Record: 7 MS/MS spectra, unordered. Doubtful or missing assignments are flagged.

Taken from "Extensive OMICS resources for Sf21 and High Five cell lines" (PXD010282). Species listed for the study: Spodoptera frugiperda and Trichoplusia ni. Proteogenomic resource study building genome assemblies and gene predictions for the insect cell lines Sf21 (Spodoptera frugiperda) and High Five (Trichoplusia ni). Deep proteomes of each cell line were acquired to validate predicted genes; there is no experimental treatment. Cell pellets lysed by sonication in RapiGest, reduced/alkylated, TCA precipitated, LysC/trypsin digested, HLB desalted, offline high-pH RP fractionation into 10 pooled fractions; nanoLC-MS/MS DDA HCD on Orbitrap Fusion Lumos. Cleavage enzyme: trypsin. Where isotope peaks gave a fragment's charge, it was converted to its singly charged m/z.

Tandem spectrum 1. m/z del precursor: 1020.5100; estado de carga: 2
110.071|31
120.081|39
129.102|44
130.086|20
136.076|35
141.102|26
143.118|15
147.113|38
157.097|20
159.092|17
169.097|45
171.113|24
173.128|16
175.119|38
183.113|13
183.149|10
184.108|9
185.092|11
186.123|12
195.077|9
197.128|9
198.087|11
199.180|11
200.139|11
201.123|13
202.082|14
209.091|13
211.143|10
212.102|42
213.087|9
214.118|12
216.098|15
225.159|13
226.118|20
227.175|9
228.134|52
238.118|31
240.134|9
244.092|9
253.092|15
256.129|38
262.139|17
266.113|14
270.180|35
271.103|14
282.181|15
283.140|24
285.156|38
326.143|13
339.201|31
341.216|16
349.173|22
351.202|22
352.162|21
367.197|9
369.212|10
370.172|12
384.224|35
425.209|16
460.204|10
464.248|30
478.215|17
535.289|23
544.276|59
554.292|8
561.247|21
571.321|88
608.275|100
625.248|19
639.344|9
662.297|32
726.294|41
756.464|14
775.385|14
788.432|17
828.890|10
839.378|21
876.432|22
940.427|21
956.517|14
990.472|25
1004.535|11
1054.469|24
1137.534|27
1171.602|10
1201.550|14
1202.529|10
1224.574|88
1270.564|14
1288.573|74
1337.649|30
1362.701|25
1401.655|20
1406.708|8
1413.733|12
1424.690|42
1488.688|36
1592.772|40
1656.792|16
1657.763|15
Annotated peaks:
147.113	y1 +K
262.139	y2 +D
349.173	y3 +S
478.215	y4 +E
625.248	y5 +M[Oxidation]
726.294	y6 +T
839.378	y7 +L
940.427	y8 +T
1054.469	y9 +N
1201.550	y10 +F
1288.573	y11 +S
1401.655	y12 +I
1488.688	y13 +S
1656.792	y15 +PA
828.890	y15++
157.097	b2 +VG
270.180	b3 +I
384.224	b4 +N
639.344	b7 +PAS
130.086	y1-NH3
460.204	y4-H2O
561.247	y5-CH4SO
662.297	y6-CH4SO
775.385	y7-CH4SO
876.432	y8-CH4SO
990.472	y9-CH4SO
1137.534	y10-CH4SO
1224.574	y11-CH4SO
1270.564	y11-H2O
1337.649	y12-CH4SO
1424.690	y13-CH4SO
1592.772	y15-CH4SO
367.197	b4-NH3
464.248	b5-NH3
535.289	b6-NH3
129.102	a2
238.118	internal PAS-H2O
256.129	internal PAS
283.140	internal NPA
285.156	internal GIN
369.212	internal PASI
370.172	internal NPAS
120.081	immonium F
Putative peptide: VGINPASISFNTLTM[Oxidation]ESDK (0.90)
Precursor error: +8.5 ppm
Measured neutral mass: 2039.005 Da
Specificity: one end was not made by the enzyme
Order not shown by the fragments: V1-G2, P5-A6

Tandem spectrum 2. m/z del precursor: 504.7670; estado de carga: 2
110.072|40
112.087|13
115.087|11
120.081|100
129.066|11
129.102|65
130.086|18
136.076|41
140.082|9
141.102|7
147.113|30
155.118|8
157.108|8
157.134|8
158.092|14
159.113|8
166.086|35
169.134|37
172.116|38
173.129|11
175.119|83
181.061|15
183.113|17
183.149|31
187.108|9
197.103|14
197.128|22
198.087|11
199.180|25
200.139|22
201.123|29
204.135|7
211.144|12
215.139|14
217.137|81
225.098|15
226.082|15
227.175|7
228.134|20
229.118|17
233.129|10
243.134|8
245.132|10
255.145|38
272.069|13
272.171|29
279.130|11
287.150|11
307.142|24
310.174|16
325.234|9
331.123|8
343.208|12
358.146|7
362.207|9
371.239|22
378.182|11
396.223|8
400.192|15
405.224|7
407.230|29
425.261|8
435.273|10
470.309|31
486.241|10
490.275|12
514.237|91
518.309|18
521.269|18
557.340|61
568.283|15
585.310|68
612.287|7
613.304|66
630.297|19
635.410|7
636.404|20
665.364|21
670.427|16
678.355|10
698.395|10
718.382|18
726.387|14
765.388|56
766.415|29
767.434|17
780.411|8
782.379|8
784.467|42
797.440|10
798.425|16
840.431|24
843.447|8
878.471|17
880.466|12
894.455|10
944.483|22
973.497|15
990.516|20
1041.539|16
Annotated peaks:
166.086	y1 +F
362.207	y3 +PV
518.309	y4 +R
880.466	y7 +NTF
843.447	b7
225.098	b2-H2O
226.082	b2-NH3
630.297	b5-NH3
112.087	immonium R-NH3
120.081	immonium F
Putative peptide: QNTFRPVF (0.90)
Precursor error: +0.6 ppm
Measured neutral mass: 1007.519 Da
Specificity: one end was not made by the enzyme
Order not shown by the fragments: N2-F4, P6-V7

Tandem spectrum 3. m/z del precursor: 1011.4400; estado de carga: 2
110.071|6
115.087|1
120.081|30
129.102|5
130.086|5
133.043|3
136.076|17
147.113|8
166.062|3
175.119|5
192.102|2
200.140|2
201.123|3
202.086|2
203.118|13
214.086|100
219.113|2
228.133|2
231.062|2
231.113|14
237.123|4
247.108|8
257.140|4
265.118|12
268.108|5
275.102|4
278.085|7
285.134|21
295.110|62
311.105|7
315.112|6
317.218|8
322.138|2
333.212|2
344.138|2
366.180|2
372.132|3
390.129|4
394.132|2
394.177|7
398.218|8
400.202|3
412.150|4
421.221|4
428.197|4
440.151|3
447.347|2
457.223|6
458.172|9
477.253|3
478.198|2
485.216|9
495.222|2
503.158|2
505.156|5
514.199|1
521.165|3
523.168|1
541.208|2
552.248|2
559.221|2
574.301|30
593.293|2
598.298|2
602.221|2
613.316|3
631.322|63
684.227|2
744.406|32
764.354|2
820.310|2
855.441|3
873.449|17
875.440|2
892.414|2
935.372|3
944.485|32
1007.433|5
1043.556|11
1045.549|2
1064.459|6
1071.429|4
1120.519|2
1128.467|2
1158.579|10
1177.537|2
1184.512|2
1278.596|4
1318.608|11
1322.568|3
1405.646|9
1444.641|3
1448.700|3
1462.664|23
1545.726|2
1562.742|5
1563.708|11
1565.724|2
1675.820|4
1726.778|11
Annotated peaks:
147.113	y1 +K
317.218	y3 +GL
477.253	y4 +C[Carbamidomethyl]
574.301	y5 +P
631.322	y6 +G
744.406	y7 +L
873.449	y8 +E
944.485	y9 +A
1043.556	y10 +V
1158.579	y11 +D
1318.608	y12 +C[Carbamidomethyl]
1405.646	y13 +S
1462.664	y14 +G
1563.708	y15 +T
1726.778	y16 +Y
295.110	b2 +FM[Oxidation]
458.172	b3 +Y
559.221	b4 +T
129.102	y1-H2O
130.086	y1-NH3
855.441	y8-H2O
231.113	b2-CH4SO
394.177	b3-CH4SO
495.222	b4-CH4SO
541.208	b4-H2O
552.248	b5-CH4SO
237.123	internal YT-CO
247.108	internal YT-H2O
265.118	internal YT
311.105	internal M[Oxidation]Y
315.112	internal GPC[Carbamidomethyl]
322.138	internal YTG
372.132	internal GPC[Carbamidomethyl]G
412.150	internal M[Oxidation]YT
428.197	internal LGPC[Carbamidomethyl]
120.081	immonium F
133.043	immonium C(cam)
136.076	immonium Y
Putative peptide: FM[Oxidation]YTGSC[Carbamidomethyl]DVAELGPC[Carbamidomethyl]GLK via the M+1 peak (0.75) / YMYTGSC[Carbamidomethyl]DVAELGPC[Carbamidomethyl]GLK via the M+1 peak (0.15)
Different peptides fit this precursor.
Measured neutral mass: 2020.865 Da (M+1 peak)

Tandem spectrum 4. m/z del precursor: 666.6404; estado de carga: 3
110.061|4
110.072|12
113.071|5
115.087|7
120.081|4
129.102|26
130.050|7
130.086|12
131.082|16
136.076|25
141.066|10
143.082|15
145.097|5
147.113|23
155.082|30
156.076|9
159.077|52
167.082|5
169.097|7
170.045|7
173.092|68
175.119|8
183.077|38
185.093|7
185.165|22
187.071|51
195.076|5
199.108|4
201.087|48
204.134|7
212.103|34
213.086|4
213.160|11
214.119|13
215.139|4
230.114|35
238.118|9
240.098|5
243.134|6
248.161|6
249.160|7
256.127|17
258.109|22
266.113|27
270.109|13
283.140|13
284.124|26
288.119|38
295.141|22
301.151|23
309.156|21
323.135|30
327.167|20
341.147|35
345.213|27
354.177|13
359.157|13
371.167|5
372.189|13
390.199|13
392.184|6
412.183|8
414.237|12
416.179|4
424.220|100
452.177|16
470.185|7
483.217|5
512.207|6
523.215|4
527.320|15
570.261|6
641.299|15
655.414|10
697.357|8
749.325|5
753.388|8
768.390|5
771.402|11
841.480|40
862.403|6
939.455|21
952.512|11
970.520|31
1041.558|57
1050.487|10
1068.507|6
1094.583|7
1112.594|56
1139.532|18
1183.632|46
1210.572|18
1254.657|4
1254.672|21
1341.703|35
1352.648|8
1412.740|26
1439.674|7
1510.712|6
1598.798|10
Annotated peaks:
147.113	y1 +K
248.161	y2 +T
345.213	y3 +P
512.207	y4 +S[Phospho]
753.388	y6 +KL
939.455	y8 +GE
1068.507	y9 +E
1139.532	y10 +A
1210.572	y11 +A
1352.648	y13 +AA
1439.674	y14 +S
1510.712	y15 +A
201.087	b2 +EA
359.157	b4 +TG
129.102	y1-H2O
130.086	y1-NH3
414.237	y4-H3PO4
527.320	y5-H3PO4
655.414	y6-H3PO4
841.480	y8-H3PO4
970.520	y9-H3PO4
1050.487	y9-H2O
1041.558	y10-H3PO4
1112.594	y11-H3PO4
1183.632	y12-H3PO4
1254.672	y13-H3PO4
1341.703	y14-H3PO4
1412.740	y15-H3PO4
771.402	y16-H3PO4++
1598.798	y17-H3PO4
183.077	b2-H2O
284.124	b3-H2O
341.147	b4-H2O
470.185	b5-H2O
173.092	a2
115.087	internal AA-CO
131.082	internal TG-CO
141.066	internal TG-H2O
143.082	internal AA
159.077	internal TG
187.071	internal GE
199.108	internal PT
212.103	internal ATG-H2O
214.119	internal AAA
230.114	internal ATG
240.098	internal GEA-H2O
258.109	internal GEA
270.109	internal TGE-H2O
288.119	internal TGE
301.151	internal ASAA
Putative peptide: EATGEASAAAAEGEKLS[Phospho]PTK (0.99)
Precursor error: +0.2 ppm
Measured neutral mass: 1996.899 Da
Order not shown by the fragments: E1-A2, T3-G4, G13-E14, K15-L16

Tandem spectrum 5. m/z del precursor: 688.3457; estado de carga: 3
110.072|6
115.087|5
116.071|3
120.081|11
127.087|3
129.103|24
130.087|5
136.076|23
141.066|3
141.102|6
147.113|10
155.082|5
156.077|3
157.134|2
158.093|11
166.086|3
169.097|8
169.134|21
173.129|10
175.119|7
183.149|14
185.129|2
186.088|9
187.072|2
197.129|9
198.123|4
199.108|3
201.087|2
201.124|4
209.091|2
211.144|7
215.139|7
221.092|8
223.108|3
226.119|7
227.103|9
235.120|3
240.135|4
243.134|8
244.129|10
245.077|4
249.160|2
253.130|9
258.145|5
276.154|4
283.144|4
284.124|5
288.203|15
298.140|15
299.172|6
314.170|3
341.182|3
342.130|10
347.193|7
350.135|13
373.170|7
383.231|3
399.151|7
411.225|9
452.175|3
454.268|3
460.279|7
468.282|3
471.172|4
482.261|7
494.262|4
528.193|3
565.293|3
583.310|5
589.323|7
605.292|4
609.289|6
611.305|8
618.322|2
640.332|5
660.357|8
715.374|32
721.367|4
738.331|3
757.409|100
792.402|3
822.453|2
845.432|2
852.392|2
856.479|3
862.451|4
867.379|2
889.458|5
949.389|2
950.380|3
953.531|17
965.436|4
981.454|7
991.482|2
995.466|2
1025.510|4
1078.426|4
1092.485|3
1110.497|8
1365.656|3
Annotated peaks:
147.113	y1 +K
276.154	y2 +E
347.193	y3 +A
460.279	y4 +L
589.323	y5 +E
660.357	y6 +A
757.409	y7 +P
856.479	y8 +V
953.531	y9 +P
244.129	b2 +N[Deamidated]K
373.170	b3 +E
583.310	b5 +PL
640.332	b6 +G
981.454	b9 +PED
1110.497	b10 +E
129.103	y1-H2O
130.087	y1-NH3
258.145	y2-H2O
226.119	b2-H2O
227.103	b2-NH3
1092.485	b10-H2O
284.124	internal GPE
298.140	internal PAE
314.170	internal AEL
342.130	internal PED
399.151	internal GPED
411.225	internal PAEL
468.282	internal KEPL
471.172	internal PEDE
482.261	internal PAELA
494.262	internal PLGPE
609.289	internal PLGPED
611.305	internal PAELAE
Putative peptide: N[Deamidated]KEPLGPEDEPVPAELAEK (0.98)
Precursor error: +2.2 ppm
Measured neutral mass: 2062.015 Da
Order not shown by the fragments: N1-K2, P4-L5, P7-D9

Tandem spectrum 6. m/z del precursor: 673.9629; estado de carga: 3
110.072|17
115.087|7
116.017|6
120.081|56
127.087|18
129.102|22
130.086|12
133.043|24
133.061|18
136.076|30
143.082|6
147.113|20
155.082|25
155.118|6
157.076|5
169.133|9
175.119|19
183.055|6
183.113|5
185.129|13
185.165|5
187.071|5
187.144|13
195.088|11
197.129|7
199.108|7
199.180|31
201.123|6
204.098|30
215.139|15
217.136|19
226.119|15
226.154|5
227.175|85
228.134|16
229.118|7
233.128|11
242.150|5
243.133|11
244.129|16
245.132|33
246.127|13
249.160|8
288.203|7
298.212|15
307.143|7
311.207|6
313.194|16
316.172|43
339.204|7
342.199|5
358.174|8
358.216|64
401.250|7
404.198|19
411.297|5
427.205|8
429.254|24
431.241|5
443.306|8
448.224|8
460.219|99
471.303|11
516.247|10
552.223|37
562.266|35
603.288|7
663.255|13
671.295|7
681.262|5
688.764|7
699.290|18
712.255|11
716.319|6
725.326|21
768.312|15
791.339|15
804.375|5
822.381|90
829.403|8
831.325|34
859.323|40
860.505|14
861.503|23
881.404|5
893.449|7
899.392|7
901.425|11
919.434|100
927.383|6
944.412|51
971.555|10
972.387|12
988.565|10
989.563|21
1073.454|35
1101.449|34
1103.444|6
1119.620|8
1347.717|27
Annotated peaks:
147.113	y1 +K
431.241	y3 +HF
603.288	y5 +GD
688.764	y12++
155.082	b2 +GP
129.102	y1-H2O
130.086	y1-NH3
127.087	a2
226.154	a3
110.072	immonium H
120.081	immonium F
Putative peptide: GPVELFPSDDEDDGDHFK via the M+1 peak (0.35)
Measured neutral mass: 2018.867 Da (M+1 peak)

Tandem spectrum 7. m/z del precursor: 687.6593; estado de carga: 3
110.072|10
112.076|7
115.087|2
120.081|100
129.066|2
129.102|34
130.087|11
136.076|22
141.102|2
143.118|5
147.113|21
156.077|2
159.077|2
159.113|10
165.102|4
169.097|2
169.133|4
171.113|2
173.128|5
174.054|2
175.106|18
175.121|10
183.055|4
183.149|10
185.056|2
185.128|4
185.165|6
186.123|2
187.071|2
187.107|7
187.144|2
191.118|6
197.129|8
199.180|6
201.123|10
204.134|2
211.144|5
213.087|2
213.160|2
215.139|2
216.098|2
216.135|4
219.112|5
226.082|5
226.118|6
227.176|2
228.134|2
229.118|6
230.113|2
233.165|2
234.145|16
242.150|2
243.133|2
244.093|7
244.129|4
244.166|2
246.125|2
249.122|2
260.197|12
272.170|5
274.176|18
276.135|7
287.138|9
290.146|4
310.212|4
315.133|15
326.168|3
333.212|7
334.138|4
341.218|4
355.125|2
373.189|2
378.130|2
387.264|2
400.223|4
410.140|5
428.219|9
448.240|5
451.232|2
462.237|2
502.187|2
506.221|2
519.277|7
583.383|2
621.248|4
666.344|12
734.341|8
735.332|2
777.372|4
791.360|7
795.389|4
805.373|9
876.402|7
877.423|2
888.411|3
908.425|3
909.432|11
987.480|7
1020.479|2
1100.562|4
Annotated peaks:
147.113	y1 +K
234.145	y2 +S
333.212	y3 +V
448.240	y4 +D
519.277	y5 +A
666.344	y6 +F
795.389	y7 +E
909.432	y8 +N
244.129	b2 +DK
506.221	b4 +FN[Deamidated]
621.248	b5 +D
734.341	b6 +L
805.373	b7 +A
876.402	b8 +A
129.102	y1-H2O
130.087	y1-NH3
777.372	y7-H2O
226.118	b2-H2O
373.189	b3-H2O
216.135	a2
334.138	internal FAD
378.130	internal FN[Deamidated]D
120.081	immonium F
Putative peptide: DKFN[Deamidated]DLAAFQNEFADVSK via the M+1 peak (0.90)
Measured neutral mass: 2059.956 Da (M+1 peak)
Order not shown by the fragments: D1-K2, F3-N4, F9-Q10